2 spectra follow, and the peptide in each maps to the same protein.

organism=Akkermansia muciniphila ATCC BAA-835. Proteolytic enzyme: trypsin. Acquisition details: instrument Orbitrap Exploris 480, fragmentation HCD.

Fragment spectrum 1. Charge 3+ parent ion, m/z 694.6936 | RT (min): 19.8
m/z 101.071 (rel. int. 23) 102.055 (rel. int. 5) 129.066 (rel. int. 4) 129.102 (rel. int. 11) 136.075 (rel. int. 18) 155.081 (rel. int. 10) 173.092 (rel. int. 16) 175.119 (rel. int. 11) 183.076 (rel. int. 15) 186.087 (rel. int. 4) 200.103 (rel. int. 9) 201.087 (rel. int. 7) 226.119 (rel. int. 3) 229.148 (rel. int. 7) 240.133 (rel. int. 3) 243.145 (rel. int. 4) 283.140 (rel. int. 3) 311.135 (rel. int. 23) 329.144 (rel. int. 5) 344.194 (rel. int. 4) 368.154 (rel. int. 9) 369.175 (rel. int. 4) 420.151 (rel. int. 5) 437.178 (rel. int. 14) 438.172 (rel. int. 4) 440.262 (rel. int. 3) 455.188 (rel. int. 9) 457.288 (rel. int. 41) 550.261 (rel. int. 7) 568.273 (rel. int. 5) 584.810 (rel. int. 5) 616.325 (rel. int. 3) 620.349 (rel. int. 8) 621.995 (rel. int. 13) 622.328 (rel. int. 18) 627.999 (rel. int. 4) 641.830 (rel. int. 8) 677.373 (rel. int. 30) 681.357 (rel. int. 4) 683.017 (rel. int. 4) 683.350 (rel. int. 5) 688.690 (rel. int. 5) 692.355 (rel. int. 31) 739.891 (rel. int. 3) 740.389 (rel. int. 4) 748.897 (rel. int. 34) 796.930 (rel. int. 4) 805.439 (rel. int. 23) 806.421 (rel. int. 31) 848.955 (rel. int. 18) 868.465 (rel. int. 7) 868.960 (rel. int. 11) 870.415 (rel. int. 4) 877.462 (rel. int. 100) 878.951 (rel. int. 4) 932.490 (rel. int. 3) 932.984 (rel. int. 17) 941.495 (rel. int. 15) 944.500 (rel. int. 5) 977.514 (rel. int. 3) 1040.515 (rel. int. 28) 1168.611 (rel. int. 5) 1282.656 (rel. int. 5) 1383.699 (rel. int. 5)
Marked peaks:
y1 175.119
y4 457.288
y4^2 229.148
y5 620.349
y6 677.373
y7 806.421
y9 1040.515
y10 1168.611
y10^2 584.810
y11 1282.656
y11^2 641.830
y12 1383.699
y12^2 692.355
y13^2 748.897
y14^2 805.439
y15^2 848.955
y17^2 941.495
y17^3 627.999
b2 201.087
b3 329.144
y4-17 440.262
y12-18^2 683.350
y13-18^2 739.891
y13-17^2 740.389
y14-17^2 796.930
y16-18^2 868.465
y16-17^2 868.960
y17-18^2 932.490
y17-17^2 932.984
b2-18 183.076
b3-18 311.135
b4-18 368.154
b5-18 455.188
b6-18 568.273
b7-18 681.357
a1 102.055
a2 173.092
p-18^3 688.690
int. PG 155.081
int. QG 186.087
int. AQ 200.103
int. NK 243.145
int. TNK 344.194
Imm-Q 101.071
Imm-Y 136.075
Best hit: EAQGSLLTNKYAEGYPGKR
Posterior probability: 0.99

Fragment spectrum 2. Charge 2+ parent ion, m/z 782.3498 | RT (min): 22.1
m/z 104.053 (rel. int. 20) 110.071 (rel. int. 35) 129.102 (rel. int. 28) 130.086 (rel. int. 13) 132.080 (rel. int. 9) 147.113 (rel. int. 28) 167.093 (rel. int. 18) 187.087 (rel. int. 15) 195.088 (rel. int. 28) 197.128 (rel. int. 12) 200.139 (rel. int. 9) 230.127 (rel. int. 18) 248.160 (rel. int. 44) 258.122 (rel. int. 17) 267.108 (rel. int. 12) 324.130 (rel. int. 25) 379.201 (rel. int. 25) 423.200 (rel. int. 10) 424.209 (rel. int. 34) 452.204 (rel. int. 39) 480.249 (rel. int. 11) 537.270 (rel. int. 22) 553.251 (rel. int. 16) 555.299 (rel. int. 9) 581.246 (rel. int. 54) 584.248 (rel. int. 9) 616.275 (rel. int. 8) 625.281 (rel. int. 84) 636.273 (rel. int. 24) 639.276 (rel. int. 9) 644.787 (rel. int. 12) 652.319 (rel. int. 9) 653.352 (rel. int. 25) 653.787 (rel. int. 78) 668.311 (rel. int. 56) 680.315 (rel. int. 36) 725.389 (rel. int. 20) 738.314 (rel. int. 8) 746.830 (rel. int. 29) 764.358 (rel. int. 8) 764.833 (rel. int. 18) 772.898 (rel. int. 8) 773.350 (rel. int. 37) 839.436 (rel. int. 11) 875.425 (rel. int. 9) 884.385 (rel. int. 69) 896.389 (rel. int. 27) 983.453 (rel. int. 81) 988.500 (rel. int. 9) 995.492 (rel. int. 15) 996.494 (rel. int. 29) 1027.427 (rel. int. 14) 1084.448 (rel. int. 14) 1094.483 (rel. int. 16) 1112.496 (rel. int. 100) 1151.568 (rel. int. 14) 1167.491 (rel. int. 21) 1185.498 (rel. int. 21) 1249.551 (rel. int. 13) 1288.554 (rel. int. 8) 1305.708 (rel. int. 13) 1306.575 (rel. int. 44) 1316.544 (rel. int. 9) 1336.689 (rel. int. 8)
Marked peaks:
y1 147.113
y2 248.160
y3 379.201
y4 480.249
y5 537.270
y6 668.311
y8 884.385
y9 983.453
y10 1112.496
y11 1249.551
y11^2 625.281
y12 1306.575
y12^2 653.787
y13^2 746.830
b2 258.122
b4 452.204
b5 581.246
b6 680.315
b8 896.389
b9 1027.427
b10 1084.448
b11 1185.498
b12 1316.544
y1-18 129.102
y1-17 130.086
y10-18 1094.483
y11-18^2 616.275
y12-18 1288.554
y12-18^2 644.787
y13-17^2 738.314
b11-18 1167.491
b11-18^2 584.248
a2 230.127
a4 424.209
a5 553.251
a6 652.319
p-18^2 773.350
int. GH-28 167.093
int. GH 195.088
int. HE 267.108
int. GHE 324.130
int. GHEV 423.200
Imm-M 104.053
Imm-H 110.071
Best hit: AWGHEVTDMGTMTK
Posterior probability: 0.99

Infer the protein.
Serine hydroxymethyltransferase (glyA, B2UM06).

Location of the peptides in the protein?
AWGHEVTDMGTMTK (32-45), EAQGSLLTNKYAEGYPGKR (190-208).

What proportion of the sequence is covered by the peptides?
33 of the 566 residues, or 6%.